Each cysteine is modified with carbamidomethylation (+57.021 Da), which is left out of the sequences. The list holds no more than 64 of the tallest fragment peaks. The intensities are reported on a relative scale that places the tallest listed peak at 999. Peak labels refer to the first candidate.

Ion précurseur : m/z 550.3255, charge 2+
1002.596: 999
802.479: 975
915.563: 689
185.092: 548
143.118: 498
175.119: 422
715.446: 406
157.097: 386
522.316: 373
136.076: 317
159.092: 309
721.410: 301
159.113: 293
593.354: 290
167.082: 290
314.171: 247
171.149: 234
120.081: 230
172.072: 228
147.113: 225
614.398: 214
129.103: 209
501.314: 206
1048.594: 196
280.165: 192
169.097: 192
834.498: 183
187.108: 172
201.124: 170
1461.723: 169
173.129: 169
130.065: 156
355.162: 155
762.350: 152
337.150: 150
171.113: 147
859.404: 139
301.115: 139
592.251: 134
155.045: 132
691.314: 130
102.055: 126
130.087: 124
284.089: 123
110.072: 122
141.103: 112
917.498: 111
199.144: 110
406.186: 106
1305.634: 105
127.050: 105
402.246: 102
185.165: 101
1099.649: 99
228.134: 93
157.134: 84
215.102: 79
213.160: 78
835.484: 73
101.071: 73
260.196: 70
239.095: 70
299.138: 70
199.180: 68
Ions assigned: 175.119 is y(1)+ +R | 402.246 is y(3)+ +NL | 501.314 is y(4)+ +V | 614.398 is y(5)+ +L | 715.446 is y(6)+ +T | 802.479 is y(7)+ +S | 915.563 is y(8)+ +L | 1002.596 is y(9)+ +S | 185.092 is b(2)+ +PS | 167.082 is b(2)-H2O+ | 280.165 is b(3)-H2O+ | 157.097 is a(2)+ | 1099.649 is precursor+
ID: PSLSTLVNLR [firm, 99%]
Modified residues: none
Elemental formula: C48H86N14O15
Monoisotopic mass: 1098.6397 Da
Error: -3.0 ppm
Taxon: Trypanosoma brucei
Neutral mass: 1098.636 Da
Peptide ends: one end was not made by the enzyme
Stretches of unproven order: N8-L9

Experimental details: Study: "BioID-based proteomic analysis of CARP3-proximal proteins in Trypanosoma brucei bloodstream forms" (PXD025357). Species of origin: Trypanosoma brucei. Experimental condition: material: cells; time: bloodstream form. Enzyme used for proteolysis: trypsin. The instrument used was Q Exactive. Multiply charged fragments may be listed at their singly charged m/z, since the data were charge-deconvoluted.